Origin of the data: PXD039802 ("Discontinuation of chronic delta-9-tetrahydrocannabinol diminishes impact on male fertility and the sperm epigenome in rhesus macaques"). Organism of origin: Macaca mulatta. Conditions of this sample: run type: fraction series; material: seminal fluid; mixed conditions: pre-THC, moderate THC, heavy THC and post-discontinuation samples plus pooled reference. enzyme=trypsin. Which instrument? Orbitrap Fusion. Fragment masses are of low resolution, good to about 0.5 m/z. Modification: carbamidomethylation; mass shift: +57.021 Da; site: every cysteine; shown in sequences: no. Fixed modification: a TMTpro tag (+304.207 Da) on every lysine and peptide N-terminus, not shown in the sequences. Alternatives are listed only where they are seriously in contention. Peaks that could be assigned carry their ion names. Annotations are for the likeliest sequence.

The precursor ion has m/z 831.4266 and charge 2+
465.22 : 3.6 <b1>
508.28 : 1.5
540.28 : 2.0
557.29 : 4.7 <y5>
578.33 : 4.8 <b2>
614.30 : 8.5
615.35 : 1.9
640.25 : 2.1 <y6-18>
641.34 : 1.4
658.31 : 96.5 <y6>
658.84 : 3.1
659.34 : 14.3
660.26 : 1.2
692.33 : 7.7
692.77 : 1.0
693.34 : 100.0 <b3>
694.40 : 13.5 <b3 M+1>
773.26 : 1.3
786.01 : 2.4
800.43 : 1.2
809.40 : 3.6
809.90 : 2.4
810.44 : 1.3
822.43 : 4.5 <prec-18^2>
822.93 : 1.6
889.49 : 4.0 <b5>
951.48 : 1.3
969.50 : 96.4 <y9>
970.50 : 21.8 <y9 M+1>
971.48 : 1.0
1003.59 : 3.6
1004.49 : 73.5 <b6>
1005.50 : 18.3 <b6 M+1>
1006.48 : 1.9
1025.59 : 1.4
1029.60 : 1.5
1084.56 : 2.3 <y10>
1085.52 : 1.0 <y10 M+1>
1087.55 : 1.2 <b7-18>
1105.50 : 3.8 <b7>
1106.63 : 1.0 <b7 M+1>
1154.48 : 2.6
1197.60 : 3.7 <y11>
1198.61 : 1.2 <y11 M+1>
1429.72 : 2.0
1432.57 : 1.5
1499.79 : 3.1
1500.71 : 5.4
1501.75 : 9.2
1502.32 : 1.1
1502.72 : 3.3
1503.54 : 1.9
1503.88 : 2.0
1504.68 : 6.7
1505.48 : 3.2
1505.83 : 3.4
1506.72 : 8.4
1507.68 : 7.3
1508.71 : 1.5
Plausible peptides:
- CLDPVDTPSPTR (0.99)
Formula: C64[13C]7H117N17[15N]2O24S
Mass error: -1.7 ppm
Explained intensity: 78%
Cleavages seen: 6 of 11
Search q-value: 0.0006
Neutral mass: 1660.839 Da